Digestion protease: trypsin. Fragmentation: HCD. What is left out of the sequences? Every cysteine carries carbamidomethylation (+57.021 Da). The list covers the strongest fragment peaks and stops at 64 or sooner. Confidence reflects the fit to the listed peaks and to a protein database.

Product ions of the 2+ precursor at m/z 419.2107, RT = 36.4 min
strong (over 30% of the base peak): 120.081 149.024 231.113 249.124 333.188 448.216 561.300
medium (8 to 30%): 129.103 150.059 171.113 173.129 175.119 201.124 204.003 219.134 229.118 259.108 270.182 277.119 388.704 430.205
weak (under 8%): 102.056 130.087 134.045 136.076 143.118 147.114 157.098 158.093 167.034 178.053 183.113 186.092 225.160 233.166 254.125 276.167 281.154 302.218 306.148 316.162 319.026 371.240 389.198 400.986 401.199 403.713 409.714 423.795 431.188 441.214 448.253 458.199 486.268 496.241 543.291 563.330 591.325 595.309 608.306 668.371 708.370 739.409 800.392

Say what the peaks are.
175.119: y1+ +R, 276.167: y2+ +T, 333.188: y3+ +G, 448.216: y4+ +D, 561.300: y5+ +L, 281.154: y5++, 708.370: y6+ +F, 277.119: b2+ +EF, 158.093: y1-NH3+, 316.162: y3-NH3+, 430.205: y4-H2O+, 431.188: y4-NH3+, 543.291: y5-H2O+, 259.108: b2-H2O+, 102.056: a1+, 249.124: a2+, 201.124: internal LD-CO, 229.118: internal LD, 120.081: immonium F

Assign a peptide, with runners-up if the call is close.
EFLDGTR (99%)

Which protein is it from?
Protein PML (PML, P29590), residues 176 to 182.